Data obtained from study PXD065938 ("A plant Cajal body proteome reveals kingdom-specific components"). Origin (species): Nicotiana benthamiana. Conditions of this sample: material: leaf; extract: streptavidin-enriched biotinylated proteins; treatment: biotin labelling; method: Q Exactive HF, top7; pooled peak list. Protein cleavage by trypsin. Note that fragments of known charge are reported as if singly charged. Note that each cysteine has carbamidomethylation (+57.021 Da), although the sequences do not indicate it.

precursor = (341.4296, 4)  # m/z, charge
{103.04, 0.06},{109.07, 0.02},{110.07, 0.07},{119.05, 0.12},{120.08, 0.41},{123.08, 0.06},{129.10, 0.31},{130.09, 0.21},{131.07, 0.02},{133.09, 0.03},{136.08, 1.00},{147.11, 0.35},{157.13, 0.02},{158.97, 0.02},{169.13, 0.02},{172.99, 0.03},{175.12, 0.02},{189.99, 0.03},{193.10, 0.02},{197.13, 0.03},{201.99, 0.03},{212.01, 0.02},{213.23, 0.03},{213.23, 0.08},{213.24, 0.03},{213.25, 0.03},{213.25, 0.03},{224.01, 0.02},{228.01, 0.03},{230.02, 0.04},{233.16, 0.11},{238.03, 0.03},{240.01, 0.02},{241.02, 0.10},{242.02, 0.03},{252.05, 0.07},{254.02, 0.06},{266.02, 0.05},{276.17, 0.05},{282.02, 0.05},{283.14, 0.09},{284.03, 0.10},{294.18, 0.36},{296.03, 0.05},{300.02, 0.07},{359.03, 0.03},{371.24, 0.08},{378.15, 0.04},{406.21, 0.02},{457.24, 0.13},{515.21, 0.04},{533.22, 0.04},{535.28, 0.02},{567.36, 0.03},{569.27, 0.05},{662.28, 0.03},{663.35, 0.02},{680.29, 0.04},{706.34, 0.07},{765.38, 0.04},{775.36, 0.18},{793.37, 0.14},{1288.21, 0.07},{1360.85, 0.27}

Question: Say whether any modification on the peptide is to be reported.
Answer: No, there is none to report.

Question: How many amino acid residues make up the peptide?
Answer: A total of 11 residues.

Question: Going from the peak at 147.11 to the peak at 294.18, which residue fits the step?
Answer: Delta = 147.07; match: phenylalanine (F) (residue mass 147.07).

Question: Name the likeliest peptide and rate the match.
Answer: IFHHNGSLYFK
Conf.: 0.99

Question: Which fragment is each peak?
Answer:
m/z 147.11: y1
m/z 294.18: y2
m/z 457.24: y3
m/z 535.28: b4
m/z 706.34: b6
m/z 793.37: b7
m/z 129.10: y1-H2O
m/z 130.09: y1-NH3
m/z 276.17: y2-H2O
m/z 775.36: b7-H2O
m/z 233.16: a2
m/z 765.38: a7
m/z 110.07: immonium H
m/z 120.08: immonium F
m/z 136.08: immonium Y

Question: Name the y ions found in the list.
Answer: y1, y2 and y3.